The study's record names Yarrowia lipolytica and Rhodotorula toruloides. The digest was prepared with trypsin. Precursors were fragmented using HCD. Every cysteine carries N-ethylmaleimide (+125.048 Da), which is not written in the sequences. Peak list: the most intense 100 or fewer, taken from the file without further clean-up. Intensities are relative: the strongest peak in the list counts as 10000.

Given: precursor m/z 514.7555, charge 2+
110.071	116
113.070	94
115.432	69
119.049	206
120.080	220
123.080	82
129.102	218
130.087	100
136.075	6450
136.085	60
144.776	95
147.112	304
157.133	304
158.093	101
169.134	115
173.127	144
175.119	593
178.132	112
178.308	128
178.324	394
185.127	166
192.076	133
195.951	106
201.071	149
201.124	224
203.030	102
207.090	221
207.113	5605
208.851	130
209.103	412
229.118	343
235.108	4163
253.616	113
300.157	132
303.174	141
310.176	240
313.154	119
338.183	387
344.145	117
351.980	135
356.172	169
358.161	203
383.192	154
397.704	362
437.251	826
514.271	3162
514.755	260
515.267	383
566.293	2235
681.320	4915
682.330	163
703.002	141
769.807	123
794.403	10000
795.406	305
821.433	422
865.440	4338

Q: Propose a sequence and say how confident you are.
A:
1) YALDEVYR | high, 99%

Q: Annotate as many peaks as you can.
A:
y1	175.119
y2	338.183
y3	437.251
y4	566.293
y5	681.320
y6	794.403
y6^2+	397.704
y7	865.440
b2	235.108
y1-NH3	158.093
a2	207.113
precursor^2+	514.755
internal AL-CO	157.133
internal AL	185.127
internal LD-CO	201.124
internal LD	229.118
internal ALD	300.157
internal DEV	344.145
internal LDE	358.161
imm. Y	136.075
y5 M+1	682.330
y6 M+1	795.406